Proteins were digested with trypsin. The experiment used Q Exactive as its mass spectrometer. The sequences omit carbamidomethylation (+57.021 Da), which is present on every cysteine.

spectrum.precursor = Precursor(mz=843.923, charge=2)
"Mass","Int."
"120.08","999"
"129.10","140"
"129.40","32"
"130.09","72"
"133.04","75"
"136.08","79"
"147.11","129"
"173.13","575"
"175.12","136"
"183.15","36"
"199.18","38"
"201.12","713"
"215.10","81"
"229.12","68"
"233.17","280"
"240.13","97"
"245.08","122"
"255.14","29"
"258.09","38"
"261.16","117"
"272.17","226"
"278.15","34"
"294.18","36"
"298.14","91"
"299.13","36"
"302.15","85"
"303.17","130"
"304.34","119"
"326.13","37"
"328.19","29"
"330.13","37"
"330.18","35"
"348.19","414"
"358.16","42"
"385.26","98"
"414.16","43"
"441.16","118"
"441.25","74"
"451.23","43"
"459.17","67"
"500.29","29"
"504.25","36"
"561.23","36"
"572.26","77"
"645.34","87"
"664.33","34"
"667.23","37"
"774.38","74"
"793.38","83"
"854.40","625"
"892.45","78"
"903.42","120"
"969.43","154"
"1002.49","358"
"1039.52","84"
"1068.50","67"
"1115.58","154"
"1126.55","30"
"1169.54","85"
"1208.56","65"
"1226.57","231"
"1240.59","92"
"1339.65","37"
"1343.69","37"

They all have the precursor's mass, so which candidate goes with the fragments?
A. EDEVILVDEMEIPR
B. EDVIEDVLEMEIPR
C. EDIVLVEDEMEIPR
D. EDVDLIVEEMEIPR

EDVDLIVEEMEIPR, labeled D.

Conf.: 0.90
What each peak is: y1 at 175.12, y2 at 272.17, y3 at 385.26, y5 at 645.34, y6 at 774.38, y7 at 903.42, y8 at 1002.49, y9 at 1115.58, y11 at 1343.69, b2 at 245.08, b4 at 459.17, b5 at 572.26, y2-17 at 255.14, b3-18 at 326.13, b4-18 at 441.16, VDL internal at 328.19, DVD internal at 330.13, VEE internal at 358.16